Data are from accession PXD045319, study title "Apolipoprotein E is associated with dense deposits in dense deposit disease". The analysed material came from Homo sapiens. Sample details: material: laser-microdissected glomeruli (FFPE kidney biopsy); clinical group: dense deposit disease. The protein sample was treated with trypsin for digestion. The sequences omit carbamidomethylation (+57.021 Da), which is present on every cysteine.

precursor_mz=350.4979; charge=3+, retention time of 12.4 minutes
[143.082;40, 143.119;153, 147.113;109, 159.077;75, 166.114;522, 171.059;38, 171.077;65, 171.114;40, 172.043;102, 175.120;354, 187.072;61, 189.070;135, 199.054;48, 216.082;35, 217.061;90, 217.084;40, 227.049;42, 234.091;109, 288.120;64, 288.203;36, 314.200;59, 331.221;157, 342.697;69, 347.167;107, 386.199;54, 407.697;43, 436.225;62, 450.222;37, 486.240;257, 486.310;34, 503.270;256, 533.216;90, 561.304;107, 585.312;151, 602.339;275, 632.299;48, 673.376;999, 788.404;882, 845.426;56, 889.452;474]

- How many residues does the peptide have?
  Residue count: 9.

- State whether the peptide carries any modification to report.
  No, there is none to report.

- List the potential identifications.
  {"CTDAVGDRR": "99%"}

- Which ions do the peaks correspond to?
  y_1 (175.120) | y_2 (331.221) | y_2++ (166.114) | y_4 (503.270) | y_5 (602.339) | y_6 (673.376) | y_7 (788.404) | y_8 (889.452) | y_4-NH3 (486.240) | y_5-NH3 (585.312) | y_8-H2O++ (436.225) | a_2 (234.091) | int(AV-CO) (143.119) | int(DA-CO) (159.077) | int(AV) (171.114) | int(DA) (187.072) | int(TD) (217.084) | int(TDA) (288.120)

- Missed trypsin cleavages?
  After R8; 1 in total.